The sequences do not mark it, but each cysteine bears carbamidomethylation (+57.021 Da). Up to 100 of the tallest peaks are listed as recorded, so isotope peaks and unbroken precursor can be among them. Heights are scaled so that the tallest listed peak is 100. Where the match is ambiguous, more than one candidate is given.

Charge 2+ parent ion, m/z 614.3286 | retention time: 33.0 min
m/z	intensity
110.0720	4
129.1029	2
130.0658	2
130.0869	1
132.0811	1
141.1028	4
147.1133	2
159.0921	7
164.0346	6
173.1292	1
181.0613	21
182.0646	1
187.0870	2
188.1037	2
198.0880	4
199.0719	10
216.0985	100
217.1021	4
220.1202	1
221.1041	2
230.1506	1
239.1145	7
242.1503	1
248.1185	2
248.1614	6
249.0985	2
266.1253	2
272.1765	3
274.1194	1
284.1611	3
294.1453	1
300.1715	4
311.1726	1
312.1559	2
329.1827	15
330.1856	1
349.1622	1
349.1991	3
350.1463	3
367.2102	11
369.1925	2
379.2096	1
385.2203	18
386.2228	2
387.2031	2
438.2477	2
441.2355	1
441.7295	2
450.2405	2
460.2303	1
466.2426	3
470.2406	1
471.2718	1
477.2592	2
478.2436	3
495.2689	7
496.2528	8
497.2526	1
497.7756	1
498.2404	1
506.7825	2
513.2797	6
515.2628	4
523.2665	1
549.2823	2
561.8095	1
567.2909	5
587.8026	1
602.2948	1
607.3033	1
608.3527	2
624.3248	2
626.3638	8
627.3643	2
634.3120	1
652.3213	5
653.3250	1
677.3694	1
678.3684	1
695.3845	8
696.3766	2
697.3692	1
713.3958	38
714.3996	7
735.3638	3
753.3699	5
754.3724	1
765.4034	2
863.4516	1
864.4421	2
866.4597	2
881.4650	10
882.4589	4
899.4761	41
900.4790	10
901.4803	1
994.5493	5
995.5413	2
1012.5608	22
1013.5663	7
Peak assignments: [(216.0985, "b2"), (899.4761, "y7"), (713.3958, "y6"), (1012.5608, "y8"), (385.2203, "y3"), (329.1827, "b3"), (367.2102, "y3-H2O"), (199.0719, "b2-NH3"), (881.4650, "y7-H2O"), (900.4790, "y7 M+1"), (695.3845, "y6-H2O"), (626.3638, "y5"), (496.2528, "y4-NH3"), (495.2689, "y4-H2O"), (159.0921, "imm(W)"), (239.1145, "int. HT"), (714.3996, "y6 M+1"), (1013.5663, "y8 M+1"), (513.2797, "y4"), (248.1614, "y2"), (994.5493, "y8-H2O"), (300.1715, "int. IW"), (515.2628, "b4"), (217.1021, "b2 M+1"), (110.0720, "imm(H)"), (198.0880, "b2-H2O"), (272.1765, "int. IW-CO"), (466.2426, "int. SIQH"), (369.1925, "int. IWS-H2O"), (312.1559, "b3-NH3"), (188.1037, "a2"), (608.3527, "y5-H2O"), (266.1253, "int. QH"), (450.2405, "y7++"), (129.1029, "y1-H2O"), (441.7295, "y7-NH3++"), (506.7825, "y8++"), (147.1133, "y1"), (386.2228, "y3 M+1"), (627.3643, "y5 M+1"), (387.2031, "int. IWS"), (221.1041, "int. HT-H2O"), (274.1194, "int. WS"), (497.2526, "y4-NH3 M+1"), (311.1726, "b3-H2O"), (230.1506, "y2-H2O"), (330.1856, "b3 M+1"), (602.2948, "b5"), (901.4803, "y7 M+2"), (379.2096, "int. IQH"), (561.8095, "y9-H2O++"), (498.2404, "b4-NH3"), (441.2355, "y7-H2O++"), (697.3692, "b6-H2O"), (130.0869, "y1-NH3"), (497.7756, "y8-H2O++"), (242.1503, "int. QI")]
Proposed peptide: SQIWSIQHTK
Probability correct: 99%
Close rivals: none close
Modifications: none
Formula: C55H86N16O16
Precursor mass error: +1.5 ppm
Explained intensity: 79%
Backbone bonds with an ion: 8 of 9
Precursor neutral mass: 1226.643 Da

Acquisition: Sample species: Homo sapiens. Fragmentation: HCD.